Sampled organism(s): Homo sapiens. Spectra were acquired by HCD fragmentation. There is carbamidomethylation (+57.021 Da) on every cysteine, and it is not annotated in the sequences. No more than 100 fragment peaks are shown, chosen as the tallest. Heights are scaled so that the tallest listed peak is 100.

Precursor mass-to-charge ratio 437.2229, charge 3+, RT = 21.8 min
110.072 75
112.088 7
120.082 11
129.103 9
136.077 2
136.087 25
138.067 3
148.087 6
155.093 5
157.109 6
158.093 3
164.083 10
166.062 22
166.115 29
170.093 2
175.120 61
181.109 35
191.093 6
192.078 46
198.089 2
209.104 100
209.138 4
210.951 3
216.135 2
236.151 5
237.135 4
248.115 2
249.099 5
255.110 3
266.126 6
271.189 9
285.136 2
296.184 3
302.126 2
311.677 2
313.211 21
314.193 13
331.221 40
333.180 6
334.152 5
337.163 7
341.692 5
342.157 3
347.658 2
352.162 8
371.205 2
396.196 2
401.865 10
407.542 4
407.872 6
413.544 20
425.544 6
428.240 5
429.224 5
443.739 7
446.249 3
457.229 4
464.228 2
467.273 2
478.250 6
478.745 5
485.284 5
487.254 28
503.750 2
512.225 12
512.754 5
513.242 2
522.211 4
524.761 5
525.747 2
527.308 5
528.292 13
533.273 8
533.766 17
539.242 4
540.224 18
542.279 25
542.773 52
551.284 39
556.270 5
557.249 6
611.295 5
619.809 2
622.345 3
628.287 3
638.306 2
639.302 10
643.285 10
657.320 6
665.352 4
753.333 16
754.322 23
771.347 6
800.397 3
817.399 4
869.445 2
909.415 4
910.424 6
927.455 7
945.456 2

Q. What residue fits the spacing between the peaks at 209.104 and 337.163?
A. Gap of 128.059 observed, consistent with residue mass 128.059 for glutamine (Q).

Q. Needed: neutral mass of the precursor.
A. It is 1308.647 Da, since (m/z − 1.00728) × 3 gives that value.

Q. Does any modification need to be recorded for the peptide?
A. The answer is no.

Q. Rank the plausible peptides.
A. AHQSGFHVDRR
Conf.: firm, 99%

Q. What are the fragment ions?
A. 175.120 = y1, 331.221 = y2, 166.115 = y2 2+, 446.249 = y3, 341.692 = y5 2+, 443.739 = y7 2+, 487.254 = y8 2+, 551.284 = y9 2+, 619.809 = y10 2+, 413.544 = y10 3+, 209.104 = b2, 337.163 = b3, 628.287 = b6, 157.109 = y1-H2O, 158.093 = y1-NH3, 313.211 = y2-H2O, 314.193 = y2-NH3, 428.240 = y3-H2O, 429.224 = y3-NH3, 527.308 = y4-H2O, 528.292 = y4-NH3, 665.352 = y5-NH3, 333.180 = y5-NH3 2+, 869.445 = y7-NH3, 478.250 = y8-H2O 2+, 478.745 = y8-NH3 2+, 542.279 = y9-H2O 2+, 542.773 = y9-NH3 2+, 611.295 = y10-NH3 2+, 191.093 = b2-H2O, 181.109 = a2, 237.135 = int HV, 266.126 = int HQ, 285.136 = int FH, 342.157 = int GFH, 352.162 = int HVD, 371.205 = int VDR, 110.072 = immonium H, 112.088 = immonium R-NH3, 120.082 = immonium F